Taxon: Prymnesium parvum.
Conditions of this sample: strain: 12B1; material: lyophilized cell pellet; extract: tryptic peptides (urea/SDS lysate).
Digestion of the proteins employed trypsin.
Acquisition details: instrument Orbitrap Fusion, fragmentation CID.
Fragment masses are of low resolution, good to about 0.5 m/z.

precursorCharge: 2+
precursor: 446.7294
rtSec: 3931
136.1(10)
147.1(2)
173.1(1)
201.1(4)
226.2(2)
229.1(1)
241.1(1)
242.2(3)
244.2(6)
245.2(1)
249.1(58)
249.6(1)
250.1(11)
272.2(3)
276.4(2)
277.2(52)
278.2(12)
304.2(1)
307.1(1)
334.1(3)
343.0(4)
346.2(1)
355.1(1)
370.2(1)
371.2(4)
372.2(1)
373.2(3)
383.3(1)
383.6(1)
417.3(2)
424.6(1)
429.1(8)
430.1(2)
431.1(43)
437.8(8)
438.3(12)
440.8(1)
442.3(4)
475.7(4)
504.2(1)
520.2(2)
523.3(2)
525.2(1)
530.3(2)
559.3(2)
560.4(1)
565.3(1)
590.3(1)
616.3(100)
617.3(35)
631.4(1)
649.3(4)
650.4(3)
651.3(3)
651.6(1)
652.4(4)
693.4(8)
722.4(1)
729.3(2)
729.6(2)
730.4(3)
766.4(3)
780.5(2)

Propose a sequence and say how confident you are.
  YLGWEPK 0.99

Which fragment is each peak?
244.2 is y2, 249.1 is a2, 277.2 is b2, 334.1 is b3, 373.2 is y3, 437.8 is prec-H2O(2+), 559.3 is y4, 616.3 is y5, 617.3 is y5+i, 649.3 is b5

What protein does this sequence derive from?
NAD-dependent epimerase/dehydratase domain-containing protein (AB1Y20_006443, A0AB34J0P3), residues 294 to 300.

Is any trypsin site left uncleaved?
Count: 0.